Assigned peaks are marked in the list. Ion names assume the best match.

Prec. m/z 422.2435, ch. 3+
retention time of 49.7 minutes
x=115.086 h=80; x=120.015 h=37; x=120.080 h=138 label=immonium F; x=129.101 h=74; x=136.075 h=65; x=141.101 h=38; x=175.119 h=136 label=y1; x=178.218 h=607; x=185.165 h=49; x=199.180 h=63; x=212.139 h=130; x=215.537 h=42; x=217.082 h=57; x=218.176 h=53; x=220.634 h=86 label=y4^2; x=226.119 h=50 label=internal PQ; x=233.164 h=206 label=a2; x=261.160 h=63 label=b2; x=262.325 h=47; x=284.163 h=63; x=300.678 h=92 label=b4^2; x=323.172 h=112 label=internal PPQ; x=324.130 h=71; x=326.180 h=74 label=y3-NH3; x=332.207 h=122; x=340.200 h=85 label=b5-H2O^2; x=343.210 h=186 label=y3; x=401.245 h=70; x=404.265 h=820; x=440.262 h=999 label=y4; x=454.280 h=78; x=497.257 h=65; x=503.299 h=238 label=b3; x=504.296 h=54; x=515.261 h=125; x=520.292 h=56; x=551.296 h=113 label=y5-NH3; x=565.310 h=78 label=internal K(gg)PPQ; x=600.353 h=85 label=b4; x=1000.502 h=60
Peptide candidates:
  LFK(gg)PPQPPAR (99%)
Modified residues: a diglycine remnant of ubiquitin on K3
Formula: C59H93N17O14
Calculated monoisotopic mass: 1263.7088 Da
Intensity explained: 48%
Bonds covered: 6 of 9
From protein: Eukaryotic translation initiation factor 3 subunit H (EIF3H, O15372)
Position in protein: 304-313
Observed mass: 1263.709 Da
Order not fixed by the main ion series: L1-F2, P5-Q6, P8-A9

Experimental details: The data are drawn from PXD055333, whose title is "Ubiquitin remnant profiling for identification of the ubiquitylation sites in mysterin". Species of origin: Homo sapiens. Sample details: strain: HEK293T; material: cells; extract: K-ε-GG ubiquitin remnant peptide enrichment. Proteolysis was carried out with trypsin. Instrument = Orbitrap Fusion Lumos; fragmentation = HCD.